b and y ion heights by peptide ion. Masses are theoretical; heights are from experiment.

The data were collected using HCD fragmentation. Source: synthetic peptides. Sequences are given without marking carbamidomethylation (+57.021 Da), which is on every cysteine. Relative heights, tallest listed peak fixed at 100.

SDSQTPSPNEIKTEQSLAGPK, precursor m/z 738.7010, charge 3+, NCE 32
peak 848.449 / 100 = y16 2+; peak 756.407 / 76 = y14 2+;
peak 898.973 / 37 = y17 2+; peak 203.066 / 35 = b2;
peak 930.489 / 29 = y9; peak 799.923 / 25 = y15 2+;
peak 1058.584 / 21 = y10; peak 301.187 / 18 = y3;
peak 519.205 / 15 = b5; peak 244.166 / 12 = y2;
peak 372.224 / 11 = y4; peak 290.098 / 9 = b3;
peak 829.441 / 8 = y8; peak 1171.668 / 8 = y11;
peak 700.399 / 8 = y7; peak 418.157 / 7 = b4;
peak 572.340 / 6 = y6; peak 529.796 / 6 = y10 2+;
peak 707.880 / 4 = y13 2+; peak 1006.518 / 3 = y19 2+;
peak 1300.711 / 3 = y12; peak 586.338 / 3 = y11 2+;
peak 1511.806 / 3 = y14; peak 485.308 / 3 = y5;
peak 147.113 / 2 = y1; peak 650.859 / 2 = y12 2+;
peak 1414.754 / 2 = y13

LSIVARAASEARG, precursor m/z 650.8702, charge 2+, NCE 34
peak 303.178 / 100 = y3; peak 998.563 / 60 = b10;
peak 613.354 / 28 = b12 2+; peak 201.123 / 25 = b2;
peak 661.326 / 21 = y7; peak 590.289 / 19 = y6;
peak 314.207 / 10 = b3; peak 519.252 / 7 = y5;
peak 1069.600 / 7 = b11; peak 640.414 / 6 = b6;
peak 782.488 / 6 = b8; peak 550.812 / 6 = y11 2+;
peak 494.270 / 5 = y10 2+; peak 432.220 / 4 = y4;
peak 869.520 / 4 = b9; peak 594.328 / 4 = y12 2+;
peak 413.276 / 3 = b4

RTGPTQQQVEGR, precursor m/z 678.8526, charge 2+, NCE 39
peak 232.140 / 100 = y2; peak 1200.597 / 40 = y11;
peak 175.119 / 40 = y1; peak 1099.549 / 37 = y10;
peak 1125.565 / 31 = b10; peak 897.454 / 27 = b8;
peak 641.337 / 24 = b6; peak 769.395 / 21 = b7;
peak 716.369 / 15 = y6; peak 513.278 / 15 = b5;
peak 1042.528 / 15 = y9; peak 1182.586 / 13 = b11;
peak 996.522 / 12 = b9; peak 361.183 / 11 = y3;
peak 385.201 / 11 = b7 2+; peak 588.310 / 11 = y5;
peak 844.427 / 9 = y7; peak 460.251 / 9 = y4;
peak 449.230 / 9 = b8 2+; peak 945.475 / 8 = y8;
peak 315.178 / 7 = b3; peak 258.156 / 6 = b2;
peak 321.172 / 5 = b6 2+; peak 521.767 / 3 = y9 2+;
peak 550.278 / 3 = y10 2+; peak 412.230 / 1 = b4;
peak 600.802 / 1 = y11 2+

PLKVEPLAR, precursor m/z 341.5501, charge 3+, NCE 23
peak 456.293 / 100 = y4; peak 228.650 / 92 = y4 2+;
peak 246.156 / 46 = y2; peak 359.240 / 37 = y3;
peak 463.295 / 36 = y8 2+; peak 284.179 / 26 = b5 2+;
peak 332.705 / 26 = b6 2+; peak 406.753 / 21 = y7 2+;
peak 684.404 / 15 = y6; peak 567.350 / 12 = b5;
peak 211.144 / 9 = b2; peak 175.119 / 9 = y1;
peak 585.336 / 7 = y5; peak 339.239 / 7 = b3;
peak 389.247 / 6 = b7 2+; peak 438.307 / 5 = b4;
peak 219.657 / 2 = b4 2+; peak 424.766 / 1 = b8 2+;
peak 664.403 / 1 = b6; peak 812.499 / 1 = y7;
peak 180.124 / 1 = y3 2+; peak 170.123 / 1 = b3 2+;
peak 293.171 / 1 = y5 2+; peak 342.706 / 1 = y6 2+

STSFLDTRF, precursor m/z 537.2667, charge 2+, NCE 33
peak 885.446 / 100 = y7; peak 423.235 / 95 = y3;
peak 651.346 / 77 = y5; peak 538.262 / 56 = y4;
peak 798.414 / 47 = y6; peak 189.087 / 27 = b2;
peak 166.086 / 5 = y1; peak 276.119 / 4 = b3;
peak 322.187 / 4 = y2; peak 986.494 / 2 = y8;
peak 326.177 / 2 = y5 2+; peak 399.711 / 1 = y6 2+;
peak 443.227 / 1 = y7 2+; peak 908.447 / 1 = b8

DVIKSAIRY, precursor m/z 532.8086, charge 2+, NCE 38
peak 609.336 / 100 = y5; peak 737.430 / 84 = y6;
peak 850.515 / 38 = y7; peak 215.103 / 33 = b2;
peak 522.303 / 14 = y4; peak 451.266 / 12 = y3;
peak 369.219 / 11 = y6 2+; peak 182.081 / 7 = y1;
peak 425.761 / 5 = y7 2+; peak 338.182 / 4 = y2;
peak 543.314 / 2 = b5; peak 475.295 / 1 = y8 2+

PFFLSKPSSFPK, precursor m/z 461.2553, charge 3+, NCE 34
peak 662.351 / 100 = y6; peak 244.166 / 96 = y2;
peak 245.128 / 85 = b2; peak 392.197 / 47 = b3;
peak 147.113 / 45 = y1; peak 877.478 / 40 = y8;
peak 331.679 / 40 = y6 2+; peak 565.298 / 29 = y5;
peak 569.319 / 27 = y10 2+; peak 495.785 / 17 = y9 2+;
peak 439.243 / 15 = y8 2+; peak 409.234 / 15 = b7 2+;
peak 478.266 / 13 = y4; peak 642.853 / 12 = y11 2+;
peak 990.562 / 11 = y9; peak 391.234 / 10 = y3;
peak 790.446 / 10 = y7; peak 395.727 / 10 = y7 2+;
peak 505.281 / 8 = b4

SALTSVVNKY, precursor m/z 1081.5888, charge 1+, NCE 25
peak 523.287 / 100 = y4; peak 424.219 / 62 = y3;
peak 559.309 / 57 = b6; peak 658.377 / 52 = b7;
peak 900.515 / 34 = b9; peak 622.356 / 29 = y5;
peak 709.388 / 24 = y6; peak 772.420 / 23 = b8;
peak 810.436 / 15 = y7; peak 460.240 / 15 = b5;
peak 373.208 / 13 = b4; peak 923.520 / 10 = y8;
peak 310.176 / 8 = y2; peak 272.160 / 4 = b3

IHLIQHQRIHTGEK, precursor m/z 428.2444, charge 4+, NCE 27
peak 532.962 / 100 = y13 3+; peak 487.276 / 72 = y12 3+;
peak 251.150 / 64 = b2; peak 147.113 / 54 = y1;
peak 434.225 / 46 = y4; peak 333.177 / 41 = y3;
peak 617.326 / 38 = y10 2+; peak 553.297 / 36 = y9 2+;
peak 673.868 / 32 = y11 2+; peak 484.767 / 23 = y8 2+;
peak 571.283 / 17 = y5; peak 364.234 / 16 = b3;
peak 449.581 / 15 = y11 3+; peak 730.410 / 15 = y12 2+;
peak 411.886 / 12 = y10 3+; peak 426.251 / 10 = b10 3+;
peak 286.145 / 9 = y5 2+; peak 276.155 / 8 = y2;
peak 217.616 / 7 = y4 2+

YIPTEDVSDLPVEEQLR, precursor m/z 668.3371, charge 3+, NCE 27
peak 435.738 / 100 = y7 2+; peak 870.468 / 87 = y7;
peak 674.347 / 42 = y5; peak 773.415 / 26 = y6;
peak 277.155 / 10 = b2; peak 1020.452 / 9 = b9;
peak 1133.536 / 8 = b10; peak 175.119 / 7 = y1;
peak 545.304 / 7 = y4; peak 492.280 / 5 = y8 2+

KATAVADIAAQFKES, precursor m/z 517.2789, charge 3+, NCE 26
peak 657.357 / 100 = b7; peak 770.441 / 59 = b8;
peak 709.352 / 56 = y6; peak 510.256 / 46 = y4;
peak 638.314 / 34 = y5; peak 780.389 / 32 = y7;
peak 841.478 / 30 = b9; peak 658.372 / 27 = b13 2+;
peak 421.243 / 25 = b9 2+; peak 385.724 / 20 = b8 2+;
peak 363.187 / 17 = y3; peak 355.179 / 16 = y6 2+;
peak 471.293 / 15 = b5; peak 106.050 / 14 = y1;
peak 722.893 / 13 = b14 2+; peak 319.661 / 12 = y5 2+;
peak 329.182 / 10 = b7 2+; peak 542.330 / 9 = b6;
peak 390.698 / 8 = y7 2+; peak 372.224 / 7 = b4;
peak 912.515 / 6 = b10; peak 456.761 / 6 = b10 2+;
peak 1040.573 / 4 = b11; peak 235.092 / 3 = y2;
peak 1187.642 / 3 = b12; peak 447.240 / 2 = y8 2+;
peak 711.367 / 2 = y14 2+; peak 520.790 / 2 = b11 2+;
peak 271.668 / 2 = b6 2+; peak 893.473 / 2 = y8;
peak 200.139 / 2 = b2; peak 301.187 / 1 = b3;
peak 594.325 / 1 = b12 2+; peak 1008.500 / 1 = y9;
peak 236.150 / 1 = b5 2+

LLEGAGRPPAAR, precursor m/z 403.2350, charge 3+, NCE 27
peak 491.265 / 100 = y10 2+; peak 426.744 / 35 = y9 2+;
peak 547.807 / 30 = y11 2+; peak 227.175 / 8 = b2;
peak 511.299 / 8 = y5; peak 175.119 / 4 = y1;
peak 362.714 / 3 = y7 2+; peak 398.233 / 2 = y8 2+;
peak 256.153 / 1 = y5 2+; peak 414.246 / 1 = y4;
peak 317.193 / 1 = y3; peak 246.156 / 1 = y2

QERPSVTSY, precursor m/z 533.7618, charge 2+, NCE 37
peak 182.081 / 100 = y1; peak 269.113 / 60 = y2;
peak 697.363 / 35 = b6; peak 798.410 / 26 = b7;
peak 598.294 / 25 = b5; peak 414.210 / 18 = b3;
peak 885.442 / 13 = b8; peak 809.415 / 4 = y7;
peak 299.651 / 3 = b5 2+; peak 938.458 / 2 = y8;
peak 349.185 / 2 = b6 2+; peak 370.161 / 2 = y3;
peak 443.225 / 2 = b8 2+; peak 258.108 / 2 = b2;
peak 399.709 / 2 = b7 2+; peak 511.262 / 1 = b4;
peak 256.135 / 1 = b4 2+

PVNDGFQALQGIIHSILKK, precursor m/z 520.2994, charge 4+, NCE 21
peak 660.922 / 100 = y12 2+; peak 568.861 / 61 = y10 2+;
peak 625.403 / 54 = y11 2+; peak 504.832 / 35 = y9 2+;
peak 724.951 / 32 = y13 2+; peak 483.220 / 27 = b5;
peak 725.467 / 22 = y6; peak 829.384 / 22 = b8;
peak 417.271 / 18 = y11 3+; peak 758.347 / 16 = b7;
peak 630.288 / 9 = b6; peak 440.950 / 8 = y12 3+